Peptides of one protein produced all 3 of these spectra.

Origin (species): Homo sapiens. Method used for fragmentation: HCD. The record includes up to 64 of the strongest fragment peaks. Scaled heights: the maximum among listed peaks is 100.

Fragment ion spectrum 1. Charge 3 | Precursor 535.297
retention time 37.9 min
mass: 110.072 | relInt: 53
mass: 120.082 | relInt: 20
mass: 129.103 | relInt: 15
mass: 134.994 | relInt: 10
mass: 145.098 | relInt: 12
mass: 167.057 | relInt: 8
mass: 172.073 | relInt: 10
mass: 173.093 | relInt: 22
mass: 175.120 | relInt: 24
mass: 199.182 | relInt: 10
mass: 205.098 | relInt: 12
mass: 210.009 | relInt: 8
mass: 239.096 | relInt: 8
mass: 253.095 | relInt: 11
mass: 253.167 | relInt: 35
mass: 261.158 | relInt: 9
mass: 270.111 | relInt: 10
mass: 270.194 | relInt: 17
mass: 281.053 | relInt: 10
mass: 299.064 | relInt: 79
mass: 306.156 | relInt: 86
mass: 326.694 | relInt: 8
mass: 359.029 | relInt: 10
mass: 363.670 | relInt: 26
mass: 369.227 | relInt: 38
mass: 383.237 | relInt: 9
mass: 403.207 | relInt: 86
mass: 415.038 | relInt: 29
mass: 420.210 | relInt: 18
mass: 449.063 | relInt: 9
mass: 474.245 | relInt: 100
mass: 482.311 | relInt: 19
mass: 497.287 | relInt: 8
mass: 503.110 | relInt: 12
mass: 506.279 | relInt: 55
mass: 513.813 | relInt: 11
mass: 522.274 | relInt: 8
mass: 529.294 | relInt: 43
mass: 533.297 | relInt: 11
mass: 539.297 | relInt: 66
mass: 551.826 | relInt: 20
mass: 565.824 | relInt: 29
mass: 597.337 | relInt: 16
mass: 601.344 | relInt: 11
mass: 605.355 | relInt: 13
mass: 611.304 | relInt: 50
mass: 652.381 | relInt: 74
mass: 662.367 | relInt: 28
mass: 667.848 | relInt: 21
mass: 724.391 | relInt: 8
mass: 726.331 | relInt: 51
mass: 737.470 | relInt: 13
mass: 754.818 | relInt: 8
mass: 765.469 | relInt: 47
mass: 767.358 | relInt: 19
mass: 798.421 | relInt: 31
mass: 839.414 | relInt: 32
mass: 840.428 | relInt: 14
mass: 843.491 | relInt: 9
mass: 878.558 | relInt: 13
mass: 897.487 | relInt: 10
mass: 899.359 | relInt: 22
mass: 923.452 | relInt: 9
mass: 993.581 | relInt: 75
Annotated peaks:
| m/z | ion |
|---|---|
| 175.120 | y1 +R |
| 403.207 | y4 +GGN |
| 474.245 | y5 +A |
| 611.304 | y6 +H |
| 306.156 | y6++ |
| 726.331 | y7 +D |
| 363.670 | y7++ |
| 839.414 | y8 +L |
| 420.210 | y8++ |
| 533.297 | y10++ +LI |
| 667.848 | y13++ +PGD |
| 270.194 | b2 +LR |
| 539.297 | b5 +PGD |
| 652.381 | b6 +L |
| 326.694 | b6++ |
| 765.469 | b7 +I |
| 383.237 | b7++ |
| 878.558 | b8 +L |
| 993.581 | b9 +D |
| 565.824 | b10++ +H |
| 601.344 | b11++ +A |
| 253.167 | b2-NH3 |
| 522.274 | b5-NH3 |
| 737.470 | a7 |
| 529.294 | parent-H2O+++ |
| 172.073 | internal GN |
| 253.095 | internal DH |
| 270.111 | internal PGD |
| 110.072 | imm H |
Potential peptides:
1. LRPGDLILDHAGGNR, near certain

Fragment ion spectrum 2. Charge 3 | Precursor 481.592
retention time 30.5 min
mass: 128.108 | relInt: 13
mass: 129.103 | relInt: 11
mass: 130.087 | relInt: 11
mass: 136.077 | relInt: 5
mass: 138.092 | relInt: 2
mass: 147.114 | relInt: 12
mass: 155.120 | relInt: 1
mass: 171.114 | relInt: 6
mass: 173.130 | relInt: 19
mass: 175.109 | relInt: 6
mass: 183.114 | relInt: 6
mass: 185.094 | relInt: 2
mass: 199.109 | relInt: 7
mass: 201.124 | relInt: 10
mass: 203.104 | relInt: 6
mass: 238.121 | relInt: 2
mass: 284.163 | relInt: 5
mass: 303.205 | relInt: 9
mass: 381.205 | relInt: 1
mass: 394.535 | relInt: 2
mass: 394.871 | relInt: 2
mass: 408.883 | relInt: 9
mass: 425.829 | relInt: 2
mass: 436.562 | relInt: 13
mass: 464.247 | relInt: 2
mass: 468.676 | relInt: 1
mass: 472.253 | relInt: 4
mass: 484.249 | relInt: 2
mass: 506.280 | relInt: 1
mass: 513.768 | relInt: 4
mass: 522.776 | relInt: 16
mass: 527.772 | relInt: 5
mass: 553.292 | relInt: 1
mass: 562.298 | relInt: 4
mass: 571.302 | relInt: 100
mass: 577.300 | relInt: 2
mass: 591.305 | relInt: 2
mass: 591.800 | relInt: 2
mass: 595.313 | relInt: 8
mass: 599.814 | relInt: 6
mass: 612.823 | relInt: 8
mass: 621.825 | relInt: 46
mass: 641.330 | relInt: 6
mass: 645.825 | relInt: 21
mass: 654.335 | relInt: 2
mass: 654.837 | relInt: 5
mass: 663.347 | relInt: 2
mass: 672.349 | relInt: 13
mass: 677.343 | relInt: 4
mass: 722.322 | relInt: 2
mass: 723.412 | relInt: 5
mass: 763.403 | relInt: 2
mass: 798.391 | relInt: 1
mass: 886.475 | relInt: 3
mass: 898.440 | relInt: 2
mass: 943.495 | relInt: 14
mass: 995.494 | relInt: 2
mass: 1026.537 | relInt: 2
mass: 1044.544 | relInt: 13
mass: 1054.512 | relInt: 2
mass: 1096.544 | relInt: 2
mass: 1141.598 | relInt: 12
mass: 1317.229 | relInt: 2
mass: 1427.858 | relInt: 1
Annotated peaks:
| m/z | ion |
|---|---|
| 147.114 | y1 +K |
| 303.205 | y3 +GV |
| 595.313 | y5 +YE |
| 723.412 | y6 +K |
| 886.475 | y7 +Y |
| 943.495 | y8 +G |
| 472.253 | y8++ |
| 1044.544 | y9 +T |
| 522.776 | y9++ |
| 1141.598 | y10 +P |
| 571.302 | y10++ |
| 381.205 | y10+++ |
| 621.825 | y11++ +T |
| 672.349 | y12++ +T |
| 201.124 | b2 +VT |
| 129.103 | y1-H2O |
| 130.087 | y1-NH3 |
| 577.300 | y5-H2O |
| 1026.537 | y9-H2O |
| 513.768 | y9-H2O++ |
| 562.298 | y10-H2O++ |
| 612.823 | y11-H2O++ |
| 663.347 | y12-H2O++ |
| 183.114 | b2-H2O |
| 284.163 | b3-H2O |
| 173.130 | a2 |
| 171.114 | internal TP-CO |
| 175.109 | internal TT-CO |
| 185.094 | internal TT-H2O |
| 199.109 | internal TP |
| 203.104 | internal TT |
| 136.077 | imm Y |
Potential peptides:
1. VTTPTGYKYEGVK, near certain

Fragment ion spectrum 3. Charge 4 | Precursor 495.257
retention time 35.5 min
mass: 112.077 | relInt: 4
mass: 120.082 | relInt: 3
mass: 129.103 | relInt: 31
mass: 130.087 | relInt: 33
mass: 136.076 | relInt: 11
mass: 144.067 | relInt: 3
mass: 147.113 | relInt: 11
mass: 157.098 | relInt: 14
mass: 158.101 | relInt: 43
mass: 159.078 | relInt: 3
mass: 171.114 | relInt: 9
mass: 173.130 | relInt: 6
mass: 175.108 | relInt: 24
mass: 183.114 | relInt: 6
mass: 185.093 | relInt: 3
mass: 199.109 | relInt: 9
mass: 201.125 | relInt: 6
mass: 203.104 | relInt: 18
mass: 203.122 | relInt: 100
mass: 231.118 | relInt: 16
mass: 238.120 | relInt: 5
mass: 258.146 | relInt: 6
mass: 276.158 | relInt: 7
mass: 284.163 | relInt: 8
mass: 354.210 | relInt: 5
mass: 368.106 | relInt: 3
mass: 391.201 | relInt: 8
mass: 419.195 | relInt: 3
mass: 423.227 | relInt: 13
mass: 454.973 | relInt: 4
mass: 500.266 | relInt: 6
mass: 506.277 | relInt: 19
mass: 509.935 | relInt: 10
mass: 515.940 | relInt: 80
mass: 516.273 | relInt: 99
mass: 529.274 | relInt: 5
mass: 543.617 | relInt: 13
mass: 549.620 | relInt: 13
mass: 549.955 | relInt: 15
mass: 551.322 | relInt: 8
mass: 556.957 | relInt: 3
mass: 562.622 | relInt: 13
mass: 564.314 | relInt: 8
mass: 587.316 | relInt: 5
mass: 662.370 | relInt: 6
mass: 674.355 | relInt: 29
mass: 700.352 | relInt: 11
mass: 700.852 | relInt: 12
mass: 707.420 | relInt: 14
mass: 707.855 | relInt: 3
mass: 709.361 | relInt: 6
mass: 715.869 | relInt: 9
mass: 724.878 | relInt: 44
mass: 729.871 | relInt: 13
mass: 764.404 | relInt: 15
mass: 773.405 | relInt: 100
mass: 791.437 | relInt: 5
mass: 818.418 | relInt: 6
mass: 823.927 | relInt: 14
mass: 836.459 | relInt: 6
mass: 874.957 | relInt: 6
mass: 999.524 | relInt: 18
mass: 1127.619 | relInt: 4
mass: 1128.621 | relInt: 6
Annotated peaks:
| m/z | ion |
|---|---|
| 147.113 | y1 +K |
| 276.158 | y2 +E |
| 423.227 | y3 +F |
| 551.322 | y4 +K |
| 707.420 | y6 +GV |
| 354.210 | y6++ |
| 836.459 | y7 +E |
| 999.524 | y8 +Y |
| 500.266 | y8++ |
| 1127.619 | y9 +K |
| 564.314 | y9++ |
| 674.355 | y11++ +GY |
| 724.878 | y12++ +T |
| 773.405 | y13++ +P |
| 515.940 | y13+++ |
| 823.927 | y14++ +T |
| 549.620 | y14+++ |
| 231.118 | b2 +MV |
| 129.103 | y1-H2O |
| 130.087 | y1-NH3 |
| 258.146 | y2-H2O |
| 715.869 | y12-H2O++ |
| 764.404 | y13-H2O++ |
| 203.122 | a2 |
| 157.098 | internal GV |
| 159.078 | internal TG |
| 171.114 | internal TP-CO |
| 173.130 | internal VT-CO |
| 175.108 | internal TT-CO |
| 183.114 | internal VT-H2O |
| 185.093 | internal TT-H2O |
| 199.109 | internal TP |
| 201.125 | internal VT |
| 203.104 | internal TT |
| 419.195 | internal PTGY |
| 120.082 | imm F |
| 136.076 | imm Y |
| 516.273 | y13+++ isotope |
| 549.955 | y14+++ isotope |
| 1128.621 | y9 isotope |
Potential peptides:
1. MVTTPTGYKYEGVKFEK, near certain

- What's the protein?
  Uracil phosphoribosyltransferase homolog (UPRT, Q96BW1).

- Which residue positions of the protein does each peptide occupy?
  LRPGDLILDHAGGNR (29-43), MVTTPTGYKYEGVKFEK (161-177), VTTPTGYKYEGVK (162-174).

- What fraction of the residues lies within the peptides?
  Coverage 10% (32/309 residues).